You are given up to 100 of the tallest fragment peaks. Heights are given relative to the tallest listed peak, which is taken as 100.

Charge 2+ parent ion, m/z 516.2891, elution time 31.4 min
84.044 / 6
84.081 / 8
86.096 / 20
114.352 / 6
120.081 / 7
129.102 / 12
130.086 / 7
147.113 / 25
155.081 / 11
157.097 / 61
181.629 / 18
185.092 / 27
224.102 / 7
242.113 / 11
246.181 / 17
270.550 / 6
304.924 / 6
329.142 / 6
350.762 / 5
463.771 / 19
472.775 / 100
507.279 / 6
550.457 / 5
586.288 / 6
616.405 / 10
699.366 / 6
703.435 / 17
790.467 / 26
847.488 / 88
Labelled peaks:
y1: 147.113
y2: 246.181
y6: 616.405
y7: 703.435
y8: 790.467
y9: 847.488
y10++: 472.775
b2: 185.092
b3: 242.113
b4: 329.142
y1-H2O: 129.102
y1-NH3: 130.086
y10-H2O++: 463.771
b3-H2O: 224.102
a2: 157.097
p-H2O++: 507.279
int. PG: 155.081
immonium K-NH3: 84.081
immonium L/I: 86.096
Call: SPGSSSGLIVK
Reliability: near certain, 99%
Modifications: none
Elemental formula: C44H78N12O16
Precursor error: -2.2 ppm
Explained intensity: 87%
Cleavages seen: 7 of 10
Order not fixed by the main ion series: S6-I9

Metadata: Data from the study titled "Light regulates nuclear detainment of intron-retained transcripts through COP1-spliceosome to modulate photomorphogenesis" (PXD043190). Biological source: Arabidopsis thaliana. The sample: genotype: DCS3 overexpression (HA tag); treatment: immunoprecipitation bait DCS3 (HA tag). The peptides come from proteins digested with trypsin. Spectra from Orbitrap Fusion, fragmentation method HCD.